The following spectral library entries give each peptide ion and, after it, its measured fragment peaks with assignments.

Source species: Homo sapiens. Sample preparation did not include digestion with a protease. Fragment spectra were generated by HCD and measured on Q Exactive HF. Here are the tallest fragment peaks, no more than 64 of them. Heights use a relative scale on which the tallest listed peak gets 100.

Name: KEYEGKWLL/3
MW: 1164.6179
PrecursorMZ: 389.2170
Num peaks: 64
84.046 7 immonium E-18
84.082 48 immonium K-17
86.098 100 immonium L/I
87.045 4
89.061 46
101.109 3 a1
102.056 15 immonium E
102.093 7
120.082 3
123.118 8
129.103 39
130.051 4
130.066 10
132.082 3
132.103 49 y1
133.087 60
136.077 13 immonium Y
159.093 20 immonium W
170.062 4
177.114 20
186.125 7
193.140 7
198.129 11
201.089 13
202.109 6
213.110 6
213.126 3
215.153 5
221.140 3
222.144 4
223.066 3
240.090 3
240.136 11 b2-18
241.120 4 b2-17
247.146 3
255.151 4
258.147 5 b2
262.602 3
272.178 8
284.179 3
295.623 3
296.633 5
310.631 2
317.883 5
318.610 3
328.207 6
333.123 4
334.730 2
340.201 3
356.072 3
371.183 7
372.207 3 internal-GKW
372.234 53
380.661 2
403.201 3 b3-18
421.211 8 b3
438.238 4
447.234 3
457.295 4
461.230 4 b7^2
485.290 7 internal-GKWL
503.774 6
624.304 3
735.372 5 b6
Certainty: very high

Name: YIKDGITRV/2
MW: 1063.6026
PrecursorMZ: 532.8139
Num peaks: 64
74.061 3 immonium T
84.046 4
84.082 39 immonium K-17
86.098 34 immonium L/I
87.057 2
87.606 2
101.072 3
101.109 2 immonium K
102.056 2
110.073 8
118.088 2 y1
120.082 6
129.103 100
132.103 2
136.073 1
136.077 58 immonium Y
143.119 1 internal-GI-28
147.078 3
171.114 2 internal-GI
193.110 6
199.109 2
201.089 2
212.975 5
217.120 4
221.086 2
225.045 1
226.120 3
239.096 3
240.137 1
241.114 2
242.188 4 internal-IK
244.131 4 internal-KD
249.162 81 a2
269.109 5
274.189 2 y2
277.157 10 b2
299.064 1
336.691 2 b6-18^2
343.220 2
345.204 8
357.217 2 internal-IKD
375.238 5 y3
385.733 2 y7-18^2
386.224 12 y7-17^2
394.738 61 y7^2
428.266 1 internal-GITR
446.276 4
451.281 10 y8^2
456.274 2
474.272 2 b8^2
483.279 9
488.324 2 y4
518.810 2
520.281 4 b4
545.345 38 y5
550.303 2
561.304 6
660.373 54 y6
671.391 2
689.400 6
771.444 3 y7-17
788.469 56 y7
795.479 4
901.554 3 y8
Certainty: very high

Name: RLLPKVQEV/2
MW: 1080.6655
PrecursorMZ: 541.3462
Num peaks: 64
84.046 17 immonium E-18
84.082 67 immonium K-17
86.098 42 immonium L/I
101.072 22 immonium Q
102.056 10 immonium E
110.073 16
118.088 37 y1
120.082 26
129.103 53
136.077 10
157.110 11
166.055 31
183.114 9
187.073 9
195.114 25
217.084 14
219.136 15
226.157 15 internal-PK
228.136 24 internal-VQ
229.120 34 y2-18
241.084 10
258.110 17 internal-QE
270.195 10 b2
281.082 15
309.195 9
337.724 8
340.255 9
345.248 51 b6-18^2
354.253 17 b6^2
355.285 17 a3
357.180 37 y3-18
358.163 9 y3-17
359.744 9
360.233 14
362.766 8
375.191 9 y3
383.280 100 b3
395.771 8
409.769 9 b7-17^2
418.283 17 b7^2
431.759 21
460.294 11
468.286 9
468.810 14
473.279 9
480.334 11 b4
482.283 10
482.807 19 b8^2
483.302 10 b8^2+i
491.289 13
491.811 34
497.360 49
531.818 13
532.831 19 precursor-17^2
582.331 9 internal-PKVQE
603.329 11
608.429 49 b5
679.503 30 a6
699.410 11 y6
702.397 11
707.498 41 b6
719.461 25
835.559 12 b7
918.477 8
Certainty: very high

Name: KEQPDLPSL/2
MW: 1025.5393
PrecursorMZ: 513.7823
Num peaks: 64
72.082 34
74.061 10
84.046 8 immonium E-18
84.082 56 immonium K-17
86.098 60 immonium L/I
87.057 6
101.072 4 immonium Q
101.109 4 a1
102.056 6 immonium E
110.073 11
118.088 4
120.082 10
129.104 100
132.103 22 y1
136.077 7
142.111 12
157.099 3
159.114 4
167.083 4
169.135 3
170.106 6
185.094 4
187.073 3
187.146 5
195.115 4
197.131 5
199.110 5
213.125 7
215.141 10
219.135 3 y2
222.126 5
227.105 17
228.136 3
233.152 4
240.136 33 b2-18
241.120 5 b2-17
258.147 10 b2
271.142 5
272.163 3
281.128 3
298.179 9 y3-18
299.137 3
340.190 9
364.200 5
371.232 3
376.205 3
406.654 4
412.221 3
425.228 3
425.723 5
430.233 6
434.235 6
439.227 3 b8-18^2
454.233 8 internal-QPDL
484.245 6
498.847 5
504.775 3 precursor-18^2
597.329 7
610.323 3
707.272 3
711.373 4 b6
725.389 3
751.404 8 y7-18
778.308 3
Certainty: very high